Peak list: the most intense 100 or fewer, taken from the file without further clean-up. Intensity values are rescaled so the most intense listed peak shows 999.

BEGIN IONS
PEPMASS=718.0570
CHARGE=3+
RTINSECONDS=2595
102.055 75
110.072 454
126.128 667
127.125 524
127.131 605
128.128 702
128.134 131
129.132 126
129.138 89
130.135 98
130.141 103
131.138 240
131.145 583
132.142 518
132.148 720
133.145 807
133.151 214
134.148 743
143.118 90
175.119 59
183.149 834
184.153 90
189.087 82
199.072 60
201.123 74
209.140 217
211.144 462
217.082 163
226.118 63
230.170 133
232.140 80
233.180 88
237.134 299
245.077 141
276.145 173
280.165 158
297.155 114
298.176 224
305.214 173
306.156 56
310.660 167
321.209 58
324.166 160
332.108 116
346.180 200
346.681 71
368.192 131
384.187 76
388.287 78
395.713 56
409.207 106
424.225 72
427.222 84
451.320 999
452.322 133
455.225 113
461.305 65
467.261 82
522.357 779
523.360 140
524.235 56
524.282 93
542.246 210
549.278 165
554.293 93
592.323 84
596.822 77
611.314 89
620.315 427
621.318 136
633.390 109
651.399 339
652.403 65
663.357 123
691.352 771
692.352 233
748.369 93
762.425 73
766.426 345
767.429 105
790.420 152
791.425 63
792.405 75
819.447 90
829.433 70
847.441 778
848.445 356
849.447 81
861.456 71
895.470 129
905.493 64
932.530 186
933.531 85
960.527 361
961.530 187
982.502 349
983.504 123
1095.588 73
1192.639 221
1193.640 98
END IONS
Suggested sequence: HVSPAGAAVGIPLSEDEAK[+304.2071]
Chance of being right: 99%
Lower-ranked matches: none
Mods: a TMTpro tag on K19; Intensity explained: 92%; Bonds covered: 15 of 18; Protein: Bifunctional purine biosynthesis protein ATIC (ATIC, P31939); Location: 267-285; Taxon: Homo sapiens
Peak labels:
451.320,y1
183.149,internal IP-CO
133.145,reporter ion
522.357,y2
847.441,b10
691.352,b8
134.148,reporter ion
132.148,reporter ion
128.128,reporter ion
126.128,reporter ion
127.131,reporter ion
131.145,reporter ion
127.125,reporter ion
132.142,reporter ion
211.144,internal IP
110.072,immonium H
620.315,b7
960.527,b11
848.445,b10 isotope
982.502,y6
766.426,y4
651.399,y3
237.134,b2
131.138,reporter ion
692.352,b8 isotope
298.176,internal PLS
1192.639,y8
209.140,a2
133.151,reporter ion
542.246,internal PLSED
346.180,b8 2+
961.530,b11 isotope
932.530,a11
305.214,intact tag
310.660,b7 2+
549.278,b6
217.082,internal SE
324.166,b3
280.165,internal PLS-H2O
790.420,b9
245.077,internal ED
523.360,y2 isotope
621.318,b7 isotope
452.322,y1 isotope
128.134,reporter ion
368.192,internal PAGAA
895.470,y5
129.132,reporter ion
663.357,a8
983.504,y6 isotope
332.108,internal SED
297.155,internal PAGA
633.390,y3-H2O
767.429,y4 isotope
130.141,reporter ion
1193.640,y8 isotope
130.135,reporter ion
184.153,internal IP-CO isotope
819.447,a10
129.138,reporter ion
933.531,a11 isotope
592.323,a7
427.222,internal PLSE
467.261,internal PAGAAV
189.087,internal SE-CO
849.447,b10 2nd isotope
596.822,y8 2+
102.055,immonium E
201.123,internal LS
1095.588,y7
762.425,a9
424.225,b10 2+
346.681,b8 2+ isotope
829.433,b10-H2O
652.403,y3 isotope
226.118,internal PAG
791.425,b9 isotope
199.072,internal SE-H2O
306.156,b3-H2O
395.713,b9 2+

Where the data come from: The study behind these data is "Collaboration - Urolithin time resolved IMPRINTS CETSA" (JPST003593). Species sampled: Homo sapiens. Sample details: strain: HEK293; material: cells; fraction: 2. Protein digestion was performed with trypsin. Fragment spectra were generated by HCD and measured on Q Exactive.